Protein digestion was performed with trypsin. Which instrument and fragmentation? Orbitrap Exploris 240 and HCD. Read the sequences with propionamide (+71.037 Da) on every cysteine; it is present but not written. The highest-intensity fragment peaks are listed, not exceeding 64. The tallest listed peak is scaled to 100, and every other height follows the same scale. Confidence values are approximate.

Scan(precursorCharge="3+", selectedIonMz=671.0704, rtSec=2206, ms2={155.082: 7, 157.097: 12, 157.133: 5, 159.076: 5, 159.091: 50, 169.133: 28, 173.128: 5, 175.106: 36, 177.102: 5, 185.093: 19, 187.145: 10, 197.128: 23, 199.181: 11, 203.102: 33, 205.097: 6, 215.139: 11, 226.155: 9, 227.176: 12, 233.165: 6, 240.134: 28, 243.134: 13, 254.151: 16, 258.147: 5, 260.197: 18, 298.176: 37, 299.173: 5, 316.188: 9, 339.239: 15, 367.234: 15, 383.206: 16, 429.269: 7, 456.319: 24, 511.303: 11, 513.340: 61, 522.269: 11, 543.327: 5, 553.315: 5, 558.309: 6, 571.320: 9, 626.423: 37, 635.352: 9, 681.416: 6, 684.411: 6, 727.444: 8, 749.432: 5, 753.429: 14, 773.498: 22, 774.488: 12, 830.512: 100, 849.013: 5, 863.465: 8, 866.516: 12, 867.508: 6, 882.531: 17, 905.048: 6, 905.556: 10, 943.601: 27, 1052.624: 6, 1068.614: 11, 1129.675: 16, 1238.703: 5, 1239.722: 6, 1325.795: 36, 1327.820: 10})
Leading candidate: TTILEKPVWLGFLGPVIK
Estimated confidence: very strong
Mods: none
Elemental formula: C99H159N21O23
Precursor error: -1.2 ppm
Share of listed intensity explained: 82%
Observed mass: 2010.189 Da
Peptide ends: one end was not made by the enzyme
Residues the ladder does not order: P7-V8, P15-V16, I17-K18
Peak assignments: 260.20 is y2 | 456.32 is y4 | 513.34 is y5 | 626.42 is y6 | 773.50 is y7 | 830.51 is y8 | 943.60 is y9 | 1129.68 is y10 | 1325.80 is y12 | 727.44 is y13²⁺ | 905.05 is y16²⁺ | 203.10 is b2 | 316.19 is b3 | 429.27 is b4 | 558.31 is b5 | 882.53 is b8 | 1068.61 is b9 | 1238.70 is b11 | 185.09 is b2-H2O | 298.18 is b3-H2O | 867.51 is b16-H2O²⁺ | 175.11 is a2 | 155.08 is internal GP | 169.13 is internal PV-CO | 177.10 is internal GF-CO | 187.15 is internal TI-CO | 197.13 is internal PV | 199.18 is internal IL-CO | 205.10 is internal GF | 215.14 is internal TI | 226.16 is internal KP | 227.18 is internal IL | 240.13 is internal EK-H2O | 243.13 is internal LE | 254.15 is internal GPV | 258.15 is internal EK | 367.23 is internal LGPV | 383.21 is internal PVW | 511.30 is internal KPVW | 553.32 is internal PVWLG | 159.09 is immonium W | 905.56 is y16²⁺ 13C